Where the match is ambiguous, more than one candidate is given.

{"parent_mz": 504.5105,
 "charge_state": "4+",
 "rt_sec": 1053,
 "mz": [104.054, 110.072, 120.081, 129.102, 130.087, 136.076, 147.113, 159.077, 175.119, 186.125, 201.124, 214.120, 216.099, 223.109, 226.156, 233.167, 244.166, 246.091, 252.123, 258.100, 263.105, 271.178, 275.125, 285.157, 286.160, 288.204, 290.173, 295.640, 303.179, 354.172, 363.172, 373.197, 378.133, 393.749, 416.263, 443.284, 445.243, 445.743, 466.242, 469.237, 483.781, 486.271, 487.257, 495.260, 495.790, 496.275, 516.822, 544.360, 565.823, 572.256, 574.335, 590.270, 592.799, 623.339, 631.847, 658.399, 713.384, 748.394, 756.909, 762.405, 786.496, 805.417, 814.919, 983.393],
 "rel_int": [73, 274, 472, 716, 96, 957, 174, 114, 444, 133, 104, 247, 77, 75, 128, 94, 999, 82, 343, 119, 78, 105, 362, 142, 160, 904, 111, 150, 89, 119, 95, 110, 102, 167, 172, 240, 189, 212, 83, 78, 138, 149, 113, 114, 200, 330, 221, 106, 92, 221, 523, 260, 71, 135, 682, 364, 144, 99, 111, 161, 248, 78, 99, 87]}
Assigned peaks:
175.119	y1 +R
303.179	y2 +Q
416.263	y3 +I
544.360	y4 +K
658.399	y5 +N
786.496	y6 +K
393.749	y6++
443.284	y7++ +V
516.822	y8++ +F
574.335	y9++ +D
631.847	y10++ +D
713.384	y11++ +Y
756.909	y12++ +S
275.125	b2 +HH
252.123	b4++ +ID
590.270	b5 +S
295.640	b5++
983.393	b8 +YDD
565.823	y9-NH3++
623.339	y10-NH3++
748.394	y12-NH3++
805.417	y13-H2O++
572.256	b5-H2O
263.105	internal DF
378.133	internal DDF
110.072	imm H
120.081	imm F
136.076	imm Y
Candidates:
1. HHIDSYDDFVKNKIQR (very high)
Molecular formula: C89H135N27O27 | Calculated mass: 2014.0021 Da | Share of listed intensity explained: 51% | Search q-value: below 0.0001 | Organism: Methanococcus maripaludis | Order not fixed by the main ion series: I3-D4

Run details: Organisms in this study: Nitratidesulfovibrio vulgaris str. Hildenborough and Methanococcus maripaludis S2. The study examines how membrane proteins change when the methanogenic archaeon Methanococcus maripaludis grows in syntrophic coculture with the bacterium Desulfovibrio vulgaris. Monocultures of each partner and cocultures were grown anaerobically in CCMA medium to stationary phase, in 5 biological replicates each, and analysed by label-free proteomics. The sample: treatment: monoculture; material: whole cells; medium: CCMA medium, anaerobic, 37 °C; time: stationary phase. Protein digestion was performed with trypsin. Measured on Orbitrap Exploris 480 (HCD).